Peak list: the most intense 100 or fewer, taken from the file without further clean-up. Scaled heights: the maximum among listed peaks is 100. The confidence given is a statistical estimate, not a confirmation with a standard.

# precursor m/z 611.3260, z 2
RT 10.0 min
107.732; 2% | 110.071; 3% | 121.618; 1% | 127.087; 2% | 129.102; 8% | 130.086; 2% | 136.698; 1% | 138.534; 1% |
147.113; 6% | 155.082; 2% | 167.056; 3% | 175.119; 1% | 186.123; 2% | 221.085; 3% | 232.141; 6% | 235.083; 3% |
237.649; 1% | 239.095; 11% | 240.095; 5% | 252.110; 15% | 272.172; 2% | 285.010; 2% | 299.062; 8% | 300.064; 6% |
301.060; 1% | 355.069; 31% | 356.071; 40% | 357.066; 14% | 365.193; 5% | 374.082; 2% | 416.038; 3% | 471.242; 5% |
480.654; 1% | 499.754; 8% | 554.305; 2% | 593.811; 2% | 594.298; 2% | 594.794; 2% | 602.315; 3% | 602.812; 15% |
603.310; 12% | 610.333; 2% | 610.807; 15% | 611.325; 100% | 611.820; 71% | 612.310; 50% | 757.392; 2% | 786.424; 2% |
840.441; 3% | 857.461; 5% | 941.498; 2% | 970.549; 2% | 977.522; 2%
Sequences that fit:
  NHLAGTAQ[Deamidated]RPR	0.95
Mods: deamidation on Q8 | Elemental formula: C50H84N20O16 | Calculated mass: 1220.6374 Da | Mass error: +0.0 ppm | Intensity explained: 34% | Backbone bonds with an ion: 7 of 10 | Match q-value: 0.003
Explained peaks:
110.071 → immonium H
175.119 → y1
235.083 → b2-NH3
252.110 → b2
272.172 → y2
365.193 → b3
554.305 → y10(2+)
594.298 → b6
602.812 → p-NH3(2+)
603.310 → p-NH3(2+)+i
611.325 → p(2+)
786.424 → y7
840.441 → y8-NH3
857.461 → y8
970.549 → y9

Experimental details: Digestion was done with trypsin.